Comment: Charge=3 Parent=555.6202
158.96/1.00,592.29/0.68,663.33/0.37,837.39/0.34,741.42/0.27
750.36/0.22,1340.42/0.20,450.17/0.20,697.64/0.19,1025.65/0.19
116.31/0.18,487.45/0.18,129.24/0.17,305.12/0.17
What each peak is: y6 = 592.29; y7 +A = 663.33; y8 +S = 750.36; y9 +S = 837.39; b7 = 741.42
Leading candidate: LTRPTTASSSASTDAAK - probable
Calculated mass: 1663.8377 Da
Error: +0.6 ppm
Explained intensity: 43%
Backbone bonds with an ion: 5 of 16
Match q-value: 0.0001
Measured neutral mass: 1663.839 Da
Residues whose order the peaks leave open: L1-A7, S12-K17

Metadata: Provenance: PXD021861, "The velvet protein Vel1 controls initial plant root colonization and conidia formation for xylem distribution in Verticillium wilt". The material is from Verticillium dahliae JR2. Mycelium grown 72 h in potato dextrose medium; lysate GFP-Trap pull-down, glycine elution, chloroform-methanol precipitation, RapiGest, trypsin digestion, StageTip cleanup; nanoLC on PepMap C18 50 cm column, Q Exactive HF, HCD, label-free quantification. Sample details: strain: JR2; material: mycelium; medium: potato dextrose medium; time: 72 h growth; extract: GFP-Trap affinity pull-down. Digested with trypsin. Acquisition instrument: Q Exactive HF. These are deconvoluted peaks, so an ion of higher charge, the precursor included, can appear at its 1+ m/z.